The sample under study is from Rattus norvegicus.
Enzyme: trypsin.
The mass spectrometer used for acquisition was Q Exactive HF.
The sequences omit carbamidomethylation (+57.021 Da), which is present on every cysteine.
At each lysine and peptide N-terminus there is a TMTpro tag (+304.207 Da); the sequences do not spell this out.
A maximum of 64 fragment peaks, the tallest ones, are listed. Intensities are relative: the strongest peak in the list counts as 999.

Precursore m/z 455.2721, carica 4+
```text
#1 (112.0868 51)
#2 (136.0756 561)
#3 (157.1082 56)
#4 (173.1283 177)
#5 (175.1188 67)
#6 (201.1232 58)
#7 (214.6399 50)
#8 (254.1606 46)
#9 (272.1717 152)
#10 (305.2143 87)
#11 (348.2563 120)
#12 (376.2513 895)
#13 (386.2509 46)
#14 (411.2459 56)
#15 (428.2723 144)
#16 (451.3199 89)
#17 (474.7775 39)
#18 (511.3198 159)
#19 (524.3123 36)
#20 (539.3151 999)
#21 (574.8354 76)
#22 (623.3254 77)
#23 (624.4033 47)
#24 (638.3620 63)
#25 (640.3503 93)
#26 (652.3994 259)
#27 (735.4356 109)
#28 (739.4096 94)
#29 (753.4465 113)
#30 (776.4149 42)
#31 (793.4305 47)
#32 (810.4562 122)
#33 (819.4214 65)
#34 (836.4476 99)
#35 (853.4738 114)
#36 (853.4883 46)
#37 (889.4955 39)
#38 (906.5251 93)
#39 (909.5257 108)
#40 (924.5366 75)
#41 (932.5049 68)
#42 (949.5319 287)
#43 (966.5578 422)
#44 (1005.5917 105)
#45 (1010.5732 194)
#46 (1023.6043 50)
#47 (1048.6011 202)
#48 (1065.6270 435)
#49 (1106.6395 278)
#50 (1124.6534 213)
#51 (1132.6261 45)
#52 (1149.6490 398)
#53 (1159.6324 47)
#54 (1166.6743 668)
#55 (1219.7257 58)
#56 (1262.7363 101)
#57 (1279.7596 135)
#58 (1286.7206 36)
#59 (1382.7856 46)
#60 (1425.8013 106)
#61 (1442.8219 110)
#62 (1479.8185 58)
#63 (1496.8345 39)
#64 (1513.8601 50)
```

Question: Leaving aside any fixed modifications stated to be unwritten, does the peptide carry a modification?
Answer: No.

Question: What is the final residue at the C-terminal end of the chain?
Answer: R = arginine.

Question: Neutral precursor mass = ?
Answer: By the relation M = (m/z − 1.00728) × 4, M is 1817.059 Da.

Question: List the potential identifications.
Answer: AYLTVLGRPDRPR (prob. 0.99)

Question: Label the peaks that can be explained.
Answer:
175.12  y(1) +R
272.17  y(2) +P
428.27  y(3) +R
214.64  y(3)++
640.35  y(5) +PD
853.47  y(7) +GR
966.56  y(8) +L
1065.63  y(9) +V
1166.67  y(10) +T
1279.76  y(11) +L
1442.82  y(12) +Y
376.25  b(1) +A
539.32  b(2) +Y
652.40  b(3) +L
753.45  b(4) +T
157.11  y(1)-H2O
254.16  y(2)-H2O
411.25  y(3)-NH3
623.33  y(5)-NH3
836.45  y(7)-NH3
949.53  y(8)-NH3
474.78  y(8)-H2O++
1048.60  y(9)-NH3
524.31  y(9)-H2O++
1149.65  y(10)-NH3
574.84  y(10)-H2O++
1262.74  y(11)-NH3
1425.80  y(12)-NH3
735.44  b(4)-H2O
348.26  a(1)
511.32  a(2)
624.40  a(3)
173.13  int(TV-CO)
201.12  int(TV)
112.09  immonium R-NH3
136.08  immonium Y
305.21  intact tag

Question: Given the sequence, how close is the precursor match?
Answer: Calc. m/z 455.2722, error -0.2 ppm.

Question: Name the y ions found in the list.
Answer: y1, y2, y3, y5, y7, y8, y9, y10, y11 and y12.

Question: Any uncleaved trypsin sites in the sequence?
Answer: There are none.